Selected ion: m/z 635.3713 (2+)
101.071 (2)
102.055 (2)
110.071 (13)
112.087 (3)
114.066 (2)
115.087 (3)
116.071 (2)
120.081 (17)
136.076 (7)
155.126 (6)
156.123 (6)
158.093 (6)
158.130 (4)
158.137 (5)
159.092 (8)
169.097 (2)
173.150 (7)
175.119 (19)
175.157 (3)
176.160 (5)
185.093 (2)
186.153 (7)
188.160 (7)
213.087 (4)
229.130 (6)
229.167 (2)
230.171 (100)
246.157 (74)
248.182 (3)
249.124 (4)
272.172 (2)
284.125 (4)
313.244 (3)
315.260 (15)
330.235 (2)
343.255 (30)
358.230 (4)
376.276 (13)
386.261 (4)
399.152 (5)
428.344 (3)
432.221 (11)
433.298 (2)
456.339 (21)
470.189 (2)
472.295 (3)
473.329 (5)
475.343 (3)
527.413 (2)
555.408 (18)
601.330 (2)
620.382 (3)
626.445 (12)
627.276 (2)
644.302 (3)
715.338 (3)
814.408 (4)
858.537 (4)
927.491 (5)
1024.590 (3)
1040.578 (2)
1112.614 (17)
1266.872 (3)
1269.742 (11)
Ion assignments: 175.119 [y1 +R] | 246.157 [y2 +A] | 432.221 [y4 +AD] | 644.302 [y6 +PD] | 715.338 [y7 +A] | 814.408 [y8 +V] | 927.491 [y9 +I] | 343.255 [b1 +(tmt)-L] | 456.339 [b2 +I] | 555.408 [b3 +V] | 626.445 [b4 +A] | 1024.590 [b8] | 158.093 [y1-NH3] | 229.130 [y2-NH3] | 627.276 [y6-NH3] | 315.260 [a1] | 428.344 [a2] | 527.413 [a3] | 1269.742 [p] | 169.097 [int. AP] | 185.093 [int. PD-CO] | 213.087 [int. PD] | 284.125 [int. APD] | 399.152 [int. PDAD] | 470.189 [int. PDADA] | 112.087 [R-NH3 immonium] | 230.171 [cleaved tag]
ID: (tmt)-LIVAPDADAR (very high, 99%)
PTMs: a TMT 6/10/11-plex tag on the N-terminus
Formula: C53[13C]4H97N14[15N]O17
Matched intensity: 67%
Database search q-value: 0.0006
Protein's organism: Homo sapiens
Observed mass: 1268.728 Da

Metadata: organism=Homo sapiens. Conditions of this sample: strain: iPSC line with NKX2-1 GFP and SFTPC tdTomato reporters; material: iPSC-derived alveolar epithelial type 2 cells; genotype: doxycycline-inducible KRAS G12D in AAVS1; extract: whole proteome; tmt mix: doxycycline vs vehicle. Protease for the digest: trypsin. The instrument used was Q Exactive HF-X. Note that fragments of known charge are reported as if singly charged.